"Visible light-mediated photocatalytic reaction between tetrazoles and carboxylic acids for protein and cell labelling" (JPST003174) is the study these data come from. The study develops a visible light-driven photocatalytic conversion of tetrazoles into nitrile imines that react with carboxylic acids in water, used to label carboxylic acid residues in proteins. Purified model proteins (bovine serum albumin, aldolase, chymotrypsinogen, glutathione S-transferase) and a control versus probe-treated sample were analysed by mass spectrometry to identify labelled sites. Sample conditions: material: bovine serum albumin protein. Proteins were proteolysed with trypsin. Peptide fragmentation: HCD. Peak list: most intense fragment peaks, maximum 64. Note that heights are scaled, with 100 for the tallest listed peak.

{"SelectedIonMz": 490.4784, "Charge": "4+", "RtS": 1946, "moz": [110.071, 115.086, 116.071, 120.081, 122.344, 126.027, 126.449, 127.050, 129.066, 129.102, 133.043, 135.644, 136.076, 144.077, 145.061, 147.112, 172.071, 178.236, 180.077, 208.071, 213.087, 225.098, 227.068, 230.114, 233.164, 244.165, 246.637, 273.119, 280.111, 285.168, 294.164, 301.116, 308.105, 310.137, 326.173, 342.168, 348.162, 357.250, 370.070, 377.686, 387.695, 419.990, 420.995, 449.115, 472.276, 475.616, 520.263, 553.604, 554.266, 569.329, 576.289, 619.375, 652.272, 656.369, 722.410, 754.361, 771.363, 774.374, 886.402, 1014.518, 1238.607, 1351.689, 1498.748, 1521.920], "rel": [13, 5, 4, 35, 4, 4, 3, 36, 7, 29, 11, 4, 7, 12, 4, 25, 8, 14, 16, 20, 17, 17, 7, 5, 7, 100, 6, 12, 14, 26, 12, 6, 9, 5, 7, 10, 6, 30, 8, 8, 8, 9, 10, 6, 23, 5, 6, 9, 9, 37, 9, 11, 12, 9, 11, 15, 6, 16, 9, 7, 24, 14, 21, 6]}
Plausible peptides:
* [Carbamidomethyl]-NEC[Carbamidomethyl]FLSHKDDSPDLPK, likely
* NE[Carbamidomethyl]C[Carbamidomethyl]FLSHKDDSPDLPK, unlikely
Protein match: Albumin (ALB, P02769); Location: 123-138
Matched peaks, assuming the first: imm(H) (110.071), imm(F) (120.081), y1-H2O (129.102), imm(C(cam)) (133.043), a1 (144.077), y1 (147.112), b1 (172.071), int PD (213.087), int SH (225.098), y2 (244.165), a2 (273.119), int C[Carbamidomethyl]F-CO (280.111), y5^2 (285.168), b2 (301.116), int C[Carbamidomethyl]F (308.105), int PDL (326.173), y3 (357.250), y7-NH3^2 (377.686), y4 (472.276), y14^3 (553.604), y5 (569.329), y10^2 (576.289), b10^2 (652.272), y6 (656.369), y7-NH3 (754.361), y8 (886.402), y9 (1014.518), y11 (1238.607), y12 (1351.689), y13 (1498.748)